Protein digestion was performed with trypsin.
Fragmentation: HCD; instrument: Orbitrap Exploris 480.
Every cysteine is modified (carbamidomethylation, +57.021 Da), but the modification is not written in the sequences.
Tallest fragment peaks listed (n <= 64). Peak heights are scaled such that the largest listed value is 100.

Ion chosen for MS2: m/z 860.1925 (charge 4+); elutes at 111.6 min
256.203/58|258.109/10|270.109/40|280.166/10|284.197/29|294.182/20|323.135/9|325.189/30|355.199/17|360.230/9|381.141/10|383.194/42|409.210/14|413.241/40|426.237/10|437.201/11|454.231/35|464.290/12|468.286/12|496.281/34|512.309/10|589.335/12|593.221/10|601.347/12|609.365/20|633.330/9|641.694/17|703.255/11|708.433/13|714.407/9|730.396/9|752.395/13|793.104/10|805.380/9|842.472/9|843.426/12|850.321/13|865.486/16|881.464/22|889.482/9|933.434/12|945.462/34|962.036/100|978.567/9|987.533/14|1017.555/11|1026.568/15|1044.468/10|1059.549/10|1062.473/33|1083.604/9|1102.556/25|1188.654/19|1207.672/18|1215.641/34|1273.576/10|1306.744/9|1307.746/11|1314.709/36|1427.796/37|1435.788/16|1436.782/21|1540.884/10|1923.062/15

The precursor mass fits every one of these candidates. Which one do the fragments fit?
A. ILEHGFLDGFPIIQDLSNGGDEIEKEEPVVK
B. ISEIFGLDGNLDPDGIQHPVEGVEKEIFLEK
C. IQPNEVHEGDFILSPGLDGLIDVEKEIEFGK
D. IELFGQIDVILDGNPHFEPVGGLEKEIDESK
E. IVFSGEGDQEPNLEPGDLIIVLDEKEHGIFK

Selected: E, IVFSGEGDQEPNLEPGDLIIVLDEKEHGIFK. Matching b and y ions: 0 for A, 1 for B, 1 for C, 3 for D and 22 for E.

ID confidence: confident, 99%
Peaks accounted for: 962.036 y17^2+; 383.194 internal PGDL; 270.109 internal PGD; 1427.796 y12; 1314.709 y11; 454.231 internal EPNL; 496.281 internal PGDLI; 1215.641 y10; 1062.473 b10; 325.189 internal PNL; 1102.556 y9; 609.365 internal PGDLII; 294.182 y2; 1188.654 y21^2+; 641.694 y17^3+; 1923.062 y17; 1026.568 y18^2+; 987.533 y8; 933.434 b9; 601.347 y5; 464.290 y4; 1017.555 y18-H2O^2+; 258.109 internal QE; 1540.884 y13; 1044.468 b10-H2O; 1273.576 b12; 805.380 b8; 360.230 b3; 714.407 y12^2+; 633.330 b6; 730.396 y6